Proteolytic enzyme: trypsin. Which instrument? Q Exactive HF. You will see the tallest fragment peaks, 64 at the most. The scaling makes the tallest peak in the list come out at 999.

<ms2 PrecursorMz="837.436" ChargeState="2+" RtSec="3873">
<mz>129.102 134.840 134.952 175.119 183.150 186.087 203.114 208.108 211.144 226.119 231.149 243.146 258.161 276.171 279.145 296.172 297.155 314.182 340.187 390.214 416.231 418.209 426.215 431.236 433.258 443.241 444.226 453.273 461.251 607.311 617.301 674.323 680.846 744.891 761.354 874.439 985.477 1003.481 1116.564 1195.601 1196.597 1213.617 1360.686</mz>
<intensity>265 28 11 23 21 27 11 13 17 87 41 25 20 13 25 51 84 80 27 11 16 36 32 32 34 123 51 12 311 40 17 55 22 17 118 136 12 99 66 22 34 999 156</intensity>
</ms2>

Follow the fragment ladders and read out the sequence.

The precursor has m/z 837.436 and charge 2+, which gives a neutral mass of 1672.857 Da.

y series, C-terminal residue first, counted from water plus a proton (19.018):
y1 175.119: +156.101 = R
y3 431.236: +256.117 = a gap consistent with Q + Q
y ion 617.301: +186.065 = a gap (could be W, or A + D, or E + G, in either order)
y ion 674.323: +57.022 = G
y ion 761.354: +87.031 = S
y ion 874.439: +113.085 = L/I
y ion 1003.481: +129.042 = E
y ion 1116.564: +113.083 = L/I
y ion 1213.617: +97.053 = P
y ion 1360.686: +147.069 = F
From the final y ion to the full peptide (MH+): 313.18 = residues left unassigned

b ions read from the N-terminal end; the starting point is a proton (1.007):
b2 186.087: +185.080 = a gap (could be A + N, or G + Q, in either order)
b3 314.182: +128.095 = K
b4 461.251: +147.069 = F

Together the steps give {185.080}KFPLELSG{186.065}{256.117}R, with each open stretch written as its mass. Any L could be I.

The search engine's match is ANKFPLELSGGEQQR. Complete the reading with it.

AN weighs 185.080, for the gap of 185.080.
GE weighs 186.064, for the gap of 186.065.
QQ weighs 256.117, for the gap of 256.117.
Peptide mass: 1672.853 Da (calculated).

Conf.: 0.99
Marked peaks:
m/z 175.119: y1
m/z 183.150: internal-PL-CO
m/z 186.087: b2
m/z 211.144: internal-PL
m/z 243.146: internal-NK
m/z 276.171: internal-KF
m/z 296.172: b3-H2O
m/z 297.155: b3-NH3
m/z 314.182: b3
m/z 340.187: internal-PLE
m/z 390.214: internal-NKF
m/z 431.236: y3
m/z 433.258: a4
m/z 443.241: b4-H2O
m/z 444.226: b4-NH3
m/z 453.273: internal-PLEL
m/z 461.251: b4
m/z 607.311: y11²⁺
m/z 617.301: y5
m/z 674.323: y6
m/z 680.846: y12²⁺
m/z 744.891: y13²⁺
m/z 761.354: y7
m/z 874.439: y8
m/z 985.477: y9-H2O
m/z 1003.481: y9
m/z 1116.564: y10
m/z 1195.601: y11-H2O
m/z 1196.597: y11-NH3
m/z 1213.617: y11
m/z 1360.686: y12